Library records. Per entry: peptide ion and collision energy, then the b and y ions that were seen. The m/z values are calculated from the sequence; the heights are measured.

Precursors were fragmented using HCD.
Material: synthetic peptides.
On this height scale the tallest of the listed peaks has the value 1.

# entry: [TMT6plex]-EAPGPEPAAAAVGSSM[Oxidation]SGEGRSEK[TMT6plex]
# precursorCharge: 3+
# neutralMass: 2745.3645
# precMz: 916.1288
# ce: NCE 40
359.213 = 1.00 b1
374.729 = 0.01 y4++
376.276 = 0.17 y1
403.240 = 0.17 y5++
430.250 = 0.91 b2
467.761 = 0.02 y6++
496.272 = 0.17 y7++
505.318 = 0.07 y2
527.303 = 0.09 b3
539.788 = 0.10 y8++
584.324 = 0.44 b4
592.350 = 0.14 y3
681.377 = 0.02 b5
728.849 = 0.02 y12++
748.451 = 0.01 y4
778.383 = 0.02 y13++
805.473 = 0.13 y5
810.419 = 0.84 b6
813.901 = 0.02 y14++
849.420 = 0.03 y15++
884.938 = 0.01 y16++
907.472 = 0.02 b7
920.457 = 0.01 y17++
934.516 = 0.01 y6
968.983 = 0.09 y18++
978.509 = 0.11 b8
991.537 = 0.08 y7
1049.547 = 0.10 b9
1078.569 = 0.18 y8
1082.031 = 0.01 y20++
1110.542 = 0.01 y21++
1120.584 = 0.10 b10
1159.068 = 0.04 y22++
1191.621 = 0.10 b11
1194.587 = 0.01 y23++
1290.689 = 0.05 b12
1347.711 = 0.02 b13
1456.690 = 0.03 y12
1555.758 = 0.01 y13
1697.833 = 0.01 y15

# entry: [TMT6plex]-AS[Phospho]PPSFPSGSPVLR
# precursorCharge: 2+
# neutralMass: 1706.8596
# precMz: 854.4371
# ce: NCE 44
175.119 = 1.00 y1
288.203 = 0.12 y2
301.207 = 0.98 b1
468.206 = 0.09 b2
484.324 = 0.38 y4
571.356 = 0.08 y5
620.838 = 0.05 y12++
628.378 = 0.11 y6
715.410 = 0.07 y7
812.462 = 0.46 y8
959.531 = 0.13 y9
1046.563 = 0.10 y10
1143.616 = 0.29 y11
1240.668 = 0.49 y12

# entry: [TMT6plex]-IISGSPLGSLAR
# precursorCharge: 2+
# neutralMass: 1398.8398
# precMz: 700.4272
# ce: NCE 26
343.254 = 0.94 b1
456.338 = 0.53 b2
543.370 = 0.22 b3
600.392 = 0.06 b4
687.424 = 0.27 b5
713.430 = 0.19 y7
800.462 = 0.08 y8
857.484 = 0.20 y9
897.561 = 0.09 b7
944.516 = 0.55 y10
954.582 = 0.03 b8
1041.614 = 0.07 b9
1057.600 = 1.00 y11
1154.698 = 0.09 b10
1225.735 = 0.21 b11

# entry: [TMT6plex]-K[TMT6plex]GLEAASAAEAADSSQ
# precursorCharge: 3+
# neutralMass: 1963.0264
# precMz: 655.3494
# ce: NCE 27
147.076 = 0.56 y1
234.108 = 0.39 y2
321.140 = 0.10 y3
436.167 = 0.06 y4
443.792 = 0.02 b4++
479.310 = 0.01 b5++
507.205 = 0.03 y5
514.829 = 0.04 b6++
558.345 = 0.09 b7++
578.242 = 0.02 y6
593.863 = 0.24 b8++
629.382 = 0.48 b9++
693.903 = 1.00 b10++
729.422 = 0.74 b11++
764.940 = 0.35 b12++
822.454 = 0.68 b13++
865.970 = 0.28 b14++
909.486 = 0.09 b15++
1028.651 = 0.02 b6
1186.720 = 0.01 b8

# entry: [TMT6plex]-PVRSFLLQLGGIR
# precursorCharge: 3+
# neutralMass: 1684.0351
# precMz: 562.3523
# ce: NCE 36
175.119 = 0.80 y1
288.203 = 0.03 y2
291.700 = 0.25 b3++
335.216 = 0.11 b4++
345.224 = 0.06 y3
402.246 = 0.59 y4
408.750 = 0.12 b5++
426.291 = 0.08 b2
465.292 = 0.29 b6++
515.330 = 0.62 y5
521.834 = 0.38 b7++
585.863 = 0.91 b8++
642.406 = 0.23 b9++
643.389 = 0.69 y6
670.916 = 0.40 b10++
699.427 = 1.00 b11++
755.969 = 0.30 b12++
756.473 = 0.90 y7
816.493 = 0.03 b5
869.557 = 0.14 y8
929.577 = 0.07 b6
1016.625 = 0.09 y9
1042.661 = 0.08 b7
1103.657 = 0.12 y10

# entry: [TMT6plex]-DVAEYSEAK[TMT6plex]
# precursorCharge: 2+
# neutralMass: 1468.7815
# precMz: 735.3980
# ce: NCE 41
345.197 = 1.00 b1
376.276 = 0.32 y1
444.266 = 0.40 b2
447.313 = 0.30 y2
515.303 = 0.41 b3
576.355 = 0.09 y3
644.345 = 0.56 b4
663.387 = 0.20 y4
807.409 = 0.21 b5
826.451 = 0.17 y5
894.441 = 0.15 b6
955.493 = 0.09 y6
1023.483 = 0.13 b7
1026.531 = 0.11 y7
1094.520 = 0.06 b8
1125.599 = 0.08 y8

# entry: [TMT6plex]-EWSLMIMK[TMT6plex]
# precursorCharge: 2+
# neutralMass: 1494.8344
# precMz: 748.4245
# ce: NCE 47
359.213 = 1.00 b1
376.276 = 0.35 y1
507.316 = 0.28 y2
545.292 = 0.29 b2
620.400 = 0.11 y3
632.324 = 0.54 b3
745.408 = 0.31 b4
751.441 = 0.07 y4
864.525 = 0.02 y5
876.449 = 0.15 b5
951.557 = 0.02 y6
989.533 = 0.02 b6

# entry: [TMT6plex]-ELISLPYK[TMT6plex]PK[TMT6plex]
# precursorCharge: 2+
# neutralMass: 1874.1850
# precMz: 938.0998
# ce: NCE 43
359.213 = 1.00 b1
376.276 = 0.32 y1
472.297 = 0.99 b2
473.328 = 0.94 y2
545.855 = 0.10 y5++
585.381 = 0.50 b3
672.413 = 0.80 b4
785.497 = 0.25 b5
830.586 = 0.11 y3
993.650 = 0.06 y4
1090.703 = 0.34 y5

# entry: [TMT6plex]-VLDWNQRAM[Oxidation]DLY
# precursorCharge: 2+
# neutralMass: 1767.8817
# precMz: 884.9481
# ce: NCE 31
182.081 = 0.03 y1
295.165 = 0.01 y2
329.239 = 0.41 b1
442.323 = 0.17 b2
557.350 = 1.00 b3
571.319 = 0.17 b7++
606.838 = 0.05 b8++
680.356 = 0.05 b9++
737.869 = 0.59 b10++
743.429 = 0.12 b4
794.411 = 0.16 b11++
857.472 = 0.67 b5
985.530 = 0.12 b6
1026.467 = 0.04 y8
1141.632 = 0.01 b7
1212.547 = 0.20 y9
1327.574 = 0.05 y10
1440.658 = 0.08 y11

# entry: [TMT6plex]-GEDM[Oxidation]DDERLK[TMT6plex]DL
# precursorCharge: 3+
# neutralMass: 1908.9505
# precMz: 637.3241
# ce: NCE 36
247.129 = 0.01 y2
287.192 = 0.01 b1
416.234 = 0.03 b2
437.290 = 0.08 y5++
501.811 = 1.00 y6++
531.261 = 0.21 b3
559.324 = 0.20 y7++
604.387 = 0.07 y3
678.297 = 0.01 b4
690.356 = 0.03 y9++
717.471 = 0.06 y4
793.324 = 0.03 b5
908.350 = 0.08 b6

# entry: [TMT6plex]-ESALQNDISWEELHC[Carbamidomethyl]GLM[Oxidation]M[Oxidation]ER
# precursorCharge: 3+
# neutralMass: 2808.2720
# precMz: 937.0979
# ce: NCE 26
533.217 = 1.00 y8++
768.338 = 0.50 y6
911.900 = 0.50 y14++
941.463 = 1.00 b14++
987.494 = 1.00 b7
1021.478 = 0.50 b15++
1065.427 = 0.50 y8
1100.578 = 0.50 b8

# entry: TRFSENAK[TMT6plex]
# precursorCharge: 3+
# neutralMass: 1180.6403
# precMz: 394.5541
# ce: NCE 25
224.160 = 0.06 y2++
246.632 = 0.02 b4++
258.156 = 0.15 b2
281.182 = 0.02 y3++
311.153 = 0.04 b5++
368.175 = 0.05 b6++
376.276 = 1.00 y1
403.693 = 0.04 b7++
405.224 = 0.13 b3
447.313 = 0.41 y2
492.257 = 0.29 b4
540.804 = 0.01 y7++
561.356 = 0.13 y3
621.299 = 0.40 b5
735.342 = 0.29 b6

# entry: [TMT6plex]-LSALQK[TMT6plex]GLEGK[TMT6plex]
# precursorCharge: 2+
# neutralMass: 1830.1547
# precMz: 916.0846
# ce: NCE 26
343.254 = 0.33 b1
376.276 = 0.70 y1
430.286 = 0.19 b2
433.297 = 1.00 y2
501.323 = 0.27 b3
562.340 = 0.28 y3
614.407 = 0.29 b4
699.940 = 0.31 b9++
701.445 = 0.14 y9++
732.445 = 0.56 y5
742.466 = 0.22 b5
744.961 = 0.47 y10++
1089.703 = 0.23 y6
1099.724 = 0.41 b6
1217.762 = 0.21 y7
1269.829 = 0.21 b8
1330.846 = 0.25 y8
1398.872 = 0.71 b9
1488.915 = 0.37 y10